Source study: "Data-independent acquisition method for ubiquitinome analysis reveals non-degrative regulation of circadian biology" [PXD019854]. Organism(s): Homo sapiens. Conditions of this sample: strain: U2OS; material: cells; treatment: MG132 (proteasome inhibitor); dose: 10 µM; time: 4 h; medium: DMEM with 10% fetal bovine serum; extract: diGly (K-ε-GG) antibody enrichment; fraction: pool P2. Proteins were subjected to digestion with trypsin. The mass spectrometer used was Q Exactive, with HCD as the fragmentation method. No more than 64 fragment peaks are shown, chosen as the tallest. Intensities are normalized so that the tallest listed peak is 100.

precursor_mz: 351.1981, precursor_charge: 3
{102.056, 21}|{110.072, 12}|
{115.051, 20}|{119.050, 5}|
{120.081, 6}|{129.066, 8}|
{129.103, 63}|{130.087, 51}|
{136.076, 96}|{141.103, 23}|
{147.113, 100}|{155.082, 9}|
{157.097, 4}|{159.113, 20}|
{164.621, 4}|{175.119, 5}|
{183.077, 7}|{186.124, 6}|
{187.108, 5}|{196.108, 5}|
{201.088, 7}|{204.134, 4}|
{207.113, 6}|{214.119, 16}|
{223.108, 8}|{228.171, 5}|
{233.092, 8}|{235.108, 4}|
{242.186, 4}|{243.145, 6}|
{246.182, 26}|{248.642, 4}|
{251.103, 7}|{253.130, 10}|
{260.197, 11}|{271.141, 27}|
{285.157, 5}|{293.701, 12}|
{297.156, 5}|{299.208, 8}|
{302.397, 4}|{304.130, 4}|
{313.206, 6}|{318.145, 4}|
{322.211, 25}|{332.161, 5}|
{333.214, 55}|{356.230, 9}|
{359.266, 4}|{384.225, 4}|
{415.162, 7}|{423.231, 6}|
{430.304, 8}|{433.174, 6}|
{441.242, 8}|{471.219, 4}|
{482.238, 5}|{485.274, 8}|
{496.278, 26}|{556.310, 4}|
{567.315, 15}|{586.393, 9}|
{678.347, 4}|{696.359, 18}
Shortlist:
- LK[+114.0429]EAYSVK, probability 99%
PTMs: a diglycine remnant of ubiquitin on K2
Elemental formula: C47H78N12O15
Calculated monoisotopic mass: 1050.5710 Da
Mass error: +1.4 ppm
Bond coverage: 6 of 7
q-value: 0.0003
Observed mass: 1050.572 Da
Matched peaks:
imm(E)	102.056
y1-H2O	129.103
y1-NH3	130.087
imm(Y)	136.076
y1	147.113
internal-SV-CO	159.113
internal-EA-H2O	183.077
internal-SV	187.108
internal-EA	201.088
internal-AY-CO	207.113
internal-YS-CO	223.108
y2-H2O	228.171
internal-YS-H2O	233.092
internal-AY	235.108
y2	246.182
y4++	248.642
internal-YS	251.103
y3	333.214
b2	356.230
b3	485.274
y4	496.278
b4	556.310
y5	567.315
y6-H2O	678.347
y6	696.359